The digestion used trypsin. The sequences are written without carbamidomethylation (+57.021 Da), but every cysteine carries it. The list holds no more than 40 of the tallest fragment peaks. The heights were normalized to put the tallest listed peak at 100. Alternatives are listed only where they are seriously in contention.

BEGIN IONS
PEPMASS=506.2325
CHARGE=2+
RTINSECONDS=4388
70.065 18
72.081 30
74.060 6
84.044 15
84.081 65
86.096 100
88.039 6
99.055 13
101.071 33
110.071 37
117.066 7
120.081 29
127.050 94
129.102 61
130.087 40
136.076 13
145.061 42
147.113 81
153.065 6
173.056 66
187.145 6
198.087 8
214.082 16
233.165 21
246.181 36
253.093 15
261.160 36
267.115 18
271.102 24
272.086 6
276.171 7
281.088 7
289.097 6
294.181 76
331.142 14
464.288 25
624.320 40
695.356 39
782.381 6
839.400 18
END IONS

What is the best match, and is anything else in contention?
GDGSACGIFK
Confidence in the match: 99%

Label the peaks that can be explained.
147.113 is y1; 294.181 is y2; 464.288 is y4; 624.320 is y5; 695.356 is y6; 782.381 is y7; 839.400 is y8; 173.056 is b2; 129.102 is y1-H2O; 130.087 is y1-NH3; 276.171 is y2-H2O; 145.061 is a2; 233.165 is internal-IF-CO; 261.160 is internal-IF; 289.097 is internal-ACG; 331.142 is internal-CGI; 84.081 is immonium K-NH3; 86.096 is immonium L/I; 88.039 is immonium D; 120.081 is immonium F

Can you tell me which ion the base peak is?
At m/z 86.096 the ion is immonium L/I, which denotes the immonium ion of leucine or isoleucine.